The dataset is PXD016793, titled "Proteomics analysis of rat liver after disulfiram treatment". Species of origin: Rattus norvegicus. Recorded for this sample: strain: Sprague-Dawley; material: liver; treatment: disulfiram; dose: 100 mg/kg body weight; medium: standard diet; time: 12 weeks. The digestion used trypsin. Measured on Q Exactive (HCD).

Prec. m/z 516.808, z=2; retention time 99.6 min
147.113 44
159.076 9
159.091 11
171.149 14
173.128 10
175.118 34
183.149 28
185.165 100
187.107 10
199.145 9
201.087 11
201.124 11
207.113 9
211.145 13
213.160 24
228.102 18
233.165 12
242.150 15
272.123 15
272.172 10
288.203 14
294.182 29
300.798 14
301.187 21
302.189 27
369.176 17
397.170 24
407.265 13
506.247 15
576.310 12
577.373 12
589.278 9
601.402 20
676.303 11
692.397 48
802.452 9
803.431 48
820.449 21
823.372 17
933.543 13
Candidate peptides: {"VLQN[+0.9840]GLLFK": "low", "VIQN[+0.9840]GILFK": "low"}
Leucine and isoleucine cannot be told apart here.
Neutral mass: 1031.601 Da
Peak assignments (best match):
147.113 44 y1
159.076 9 unknown
159.091 11 unknown
171.149 14 unknown
173.128 10 unknown
175.118 34 unknown
183.149 28 unknown
185.165 100 a2
187.107 10 unknown
199.145 9 unknown
201.087 11 unknown
201.124 11 unknown
207.113 9 unknown
211.145 13 unknown
213.160 24 b2
228.102 18 unknown
233.165 12 unknown
242.150 15 int LQ
272.123 15 unknown
272.172 10 unknown
288.203 14 unknown
294.182 29 y2
300.798 14 unknown
301.187 21 unknown
302.189 27 unknown
369.176 17 unknown
397.170 24 unknown
407.265 13 y3
506.247 15 unknown
576.310 12 unknown
577.373 12 y5
589.278 9 unknown
601.402 20 unknown
676.303 11 unknown
692.397 48 y6
802.452 9 unknown
803.431 48 y7-NH3
820.449 21 y7
823.372 17 unknown
933.543 13 y8